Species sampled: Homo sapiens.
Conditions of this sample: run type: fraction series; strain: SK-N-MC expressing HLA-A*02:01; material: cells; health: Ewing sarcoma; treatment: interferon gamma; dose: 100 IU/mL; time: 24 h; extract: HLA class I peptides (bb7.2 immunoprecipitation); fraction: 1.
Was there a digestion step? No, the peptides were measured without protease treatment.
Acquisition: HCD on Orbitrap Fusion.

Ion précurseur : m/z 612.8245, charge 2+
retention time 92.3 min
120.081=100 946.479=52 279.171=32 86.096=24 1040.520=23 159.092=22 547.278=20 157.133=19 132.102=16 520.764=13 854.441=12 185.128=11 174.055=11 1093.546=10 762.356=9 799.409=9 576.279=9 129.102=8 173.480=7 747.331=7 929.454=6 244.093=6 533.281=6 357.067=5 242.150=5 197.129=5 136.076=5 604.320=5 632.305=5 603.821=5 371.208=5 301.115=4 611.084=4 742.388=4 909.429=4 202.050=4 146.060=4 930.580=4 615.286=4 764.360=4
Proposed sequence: ALWKNEGFFL
Confidence: 99%
Modified residues: none
Elemental formula: C61H85N13O14
Calculated monoisotopic mass: 1223.6339 Da
Share of listed intensity explained: 78%
Bonds covered: 6 of 9
Protein match: DNA-directed RNA polymerase I subunit RPA1 (POLR1A, O95602)
Residues: 267-276
Taxon: Homo sapiens
Observed mass: 1223.634 Da
Order not shown by the fragments: A1-L2, K4-E6
Fragment ions:
120.081=100 [Imm-F] 946.479=52 [b8] 279.171=32 [y2] 86.096=24 [Imm-L/I] 1040.520=23 [y8] 159.092=22 [Imm-W] 547.278=20 [b9++] 157.133=19 [a2] 132.102=16 [y1] 520.764=13 [y8++] 854.441=12 [y7] 185.128=11 [b2] 174.055=11 [?] 1093.546=10 [b9] 762.356=9 [?] 799.409=9 [b7] 576.279=9 [?] 129.102=8 [?] 173.480=7 [?] 747.331=7 [?] 929.454=6 [b8-NH3] 244.093=6 [int(NE)] 533.281=6 [?] 357.067=5 [?] 242.150=5 [?] 197.129=5 [?] 136.076=5 [?] 604.320=5 [p-H2O++ M+1] 632.305=5 [?] 603.821=5 [p-H2O++] 371.208=5 [b3] 301.115=4 [int(NEG)] 611.084=4 [?] 742.388=4 [b6] 909.429=4 [?] 202.050=4 [?] 146.060=4 [?] 930.580=4 [?] 615.286=4 [?] 764.360=4 [?]